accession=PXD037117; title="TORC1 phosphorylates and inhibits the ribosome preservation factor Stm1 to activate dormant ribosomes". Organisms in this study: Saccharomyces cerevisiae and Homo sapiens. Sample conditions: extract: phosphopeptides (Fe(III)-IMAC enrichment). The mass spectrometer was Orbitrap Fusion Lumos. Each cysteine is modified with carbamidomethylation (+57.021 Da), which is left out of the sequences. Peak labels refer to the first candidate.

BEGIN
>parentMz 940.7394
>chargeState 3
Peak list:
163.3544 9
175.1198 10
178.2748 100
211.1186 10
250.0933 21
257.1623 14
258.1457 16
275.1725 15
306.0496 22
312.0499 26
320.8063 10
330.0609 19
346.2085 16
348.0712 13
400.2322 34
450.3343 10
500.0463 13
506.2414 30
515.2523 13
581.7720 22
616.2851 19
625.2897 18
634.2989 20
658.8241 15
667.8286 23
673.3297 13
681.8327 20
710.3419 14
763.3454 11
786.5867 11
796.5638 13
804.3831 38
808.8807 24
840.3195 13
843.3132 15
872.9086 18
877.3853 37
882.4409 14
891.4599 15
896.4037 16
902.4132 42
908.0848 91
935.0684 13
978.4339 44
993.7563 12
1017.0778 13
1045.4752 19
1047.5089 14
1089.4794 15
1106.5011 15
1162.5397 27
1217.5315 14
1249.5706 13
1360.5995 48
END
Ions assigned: {"precursor-H3PO4 3+": 908.0848, "y12-H3PO4": 1360.5995, "y8": 978.4339, "b7": 804.3831, "y7": 877.3853, "b3": 400.2322, "y4": 506.2414, "b10": 1162.5397, "b15-H3PO4 2+": 808.8807, "b10 2+": 581.7720, "y5": 634.2989, "b12 2+": 681.8327, "b11-H2O 2+": 616.2851, "b16-H3PO4 2+": 872.9086, "b11 2+": 625.2897, "y2-NH3": 258.1457, "y3": 346.2085, "y9": 1106.5011, "y2": 275.1725, "b9": 1047.5089, "y10-NH3": 1217.5315, "b13 2+": 710.3419, "y2-H2O": 257.1623, "precursor-NH3 3+": 935.0684, "b9-H2O 2+": 515.2523, "b11": 1249.5706, "y6": 763.3454}
Best hit: RKDTTSDKDDSLGS[Phospho]QQTNEQCAQK
Chance of being right: 99%
Lower-ranked matches: none
Matched intensity: 56%
Neutral mass: 2819.196 Da
Order not shown by the fragments: R1-D3, T4-D7, K8-D9, S14-Q15, Q23-K24